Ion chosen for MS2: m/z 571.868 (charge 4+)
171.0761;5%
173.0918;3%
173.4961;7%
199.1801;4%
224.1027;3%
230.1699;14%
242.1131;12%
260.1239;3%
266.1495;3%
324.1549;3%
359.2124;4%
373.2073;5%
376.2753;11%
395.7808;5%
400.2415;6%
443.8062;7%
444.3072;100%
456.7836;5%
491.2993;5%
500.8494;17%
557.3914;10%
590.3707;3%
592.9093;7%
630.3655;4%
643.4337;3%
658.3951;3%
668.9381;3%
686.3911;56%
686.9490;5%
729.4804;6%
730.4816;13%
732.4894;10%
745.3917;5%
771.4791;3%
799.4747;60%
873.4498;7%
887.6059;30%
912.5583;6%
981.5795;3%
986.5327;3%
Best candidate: (tmt)-EVDILISTALIPGK(tmt)K(tmt)
Estimated confidence: 99%
Modified residues: a TMT 6/10/11-plex tag on the N-terminus, a TMT 6/10/11-plex tag on K14 and a TMT 6/10/11-plex tag on K15; Calculated mass: 2283.4386 Da; Residues the ladder does not order: V2-I4, G13-K14
Assigned peaks: 444.3072 y4²⁺; 799.4747 b5; 686.3911 b4; 887.6059 y4; 500.8494 y5²⁺; 230.1699 intact tag; 242.1131 STA-H2O internal; 376.2753 y1; 557.3914 y6²⁺; 592.9093 y7²⁺; 912.5583 b6; 373.2073 ISTA internal; 686.9490 y9²⁺; 395.7808 y3²⁺; 359.2124 b1; 981.5795 b7-H2O; 260.1239 STA internal; 658.3951 a4; 173.0918 TA internal; 771.4791 a5; 643.4337 y8²⁺

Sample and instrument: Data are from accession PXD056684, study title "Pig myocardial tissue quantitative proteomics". This one is from Sus scrofa domesticus. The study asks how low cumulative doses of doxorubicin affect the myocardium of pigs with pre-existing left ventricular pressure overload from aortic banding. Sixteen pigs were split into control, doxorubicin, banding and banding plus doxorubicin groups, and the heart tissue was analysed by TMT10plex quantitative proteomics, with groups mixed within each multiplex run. Experimental condition: strain: Large White; material: myocardial tissue. Digestion protease: trypsin. Which instrument and fragmentation? Orbitrap Fusion and HCD.